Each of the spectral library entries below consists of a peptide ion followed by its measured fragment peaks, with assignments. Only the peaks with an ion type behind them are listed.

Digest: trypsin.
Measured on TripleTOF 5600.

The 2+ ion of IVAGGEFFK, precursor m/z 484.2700
72.081,"21" "imm(V)"
84.082,"3" "imm(K-NH3)"
86.096,"45" "imm(L/I)"
120.079,"3" "imm(F)"
129.100,"3" "y1-H2O+"
130.085,"2" "y1-NH3+"
147.109,"4" "y1+"
185.162,"50" "a2+"
213.155,"27" "b2+"
294.176,"8" "y2+"
441.246,"4" "y3+"
684.339,"10" "y6+"
755.363,"100" "y7+"
854.438,"10" "y8+"
Certainty: confident, 99%

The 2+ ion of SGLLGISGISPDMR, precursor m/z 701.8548
86.096,"42" "imm(L/I)"
175.115,"5" "y1+"
230.149,"7" "a3+"
258.142,"52" "b3+"
306.162,"51" "y2+"
371.231,"8" "b4+"
400.255,"14" "a5+"
410.237,"12" "b5-H2O+"
428.253,"22" "b5+"
501.208,"5" "y4-NH3+"
513.336,"11" "a6+"
518.243,"11" "y4+"
541.336,"4" "b6+"
605.264,"26" "y5+"
718.346,"7" "y6+"
775.379,"30" "y7+"
862.410,"100" "y8+"
975.471,"10" "y9+"
1032.511,"81" "y10+"
1145.584,"8" "y11+"
Certainty: fairly confident, 95%

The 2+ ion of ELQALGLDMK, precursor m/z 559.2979
84.044,"9" "imm(E-H2O)"
86.097,"24" "imm(L/I)"
101.070,"33" "imm(Q)"
147.110,"11" "y1+"
215.138,"52" "a2+"
225.122,"18" "b2-H2O+"
243.130,"14" "b2+"
278.153,"49" "y2+"
286.140,"15" "GLD internal"
353.185,"85" "b3-H2O+"
371.202,"8" "b3+"
393.177,"23" "y3+"
424.218,"11" "b4-H2O+"
563.284,"100" "y5+"
676.361,"38" "y6+"
747.412,"21" "y7+"
857.465,"9" "y8-H2O+"
858.440,"17" "y8-NH3+"
875.462,"11" "y8+"
Certainty: confident, 99%

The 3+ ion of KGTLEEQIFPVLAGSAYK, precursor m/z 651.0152
70.066,"17" "imm(P)"
86.098,"56" "imm(L/I)"
120.080,"79" "imm(F)"
136.076,"8" "imm(Y)"
197.129,"8" "PV internal"
310.177,"7" "y2+"
453.258,"20" "y9++"
468.247,"8" "y4+"
525.268,"13" "y5+"
596.299,"20" "y6+"
658.353,"9" "b6+"
709.390,"55" "y7+"
786.398,"63" "b7+"
787.414,"11" "b7+ M+1"
808.447,"10" "y8+"
899.493,"65" "b8+"
905.503,"100" "y9+"
1046.557,"17" "b9+"
1052.595,"12" "y10+"
Certainty: confident, 99%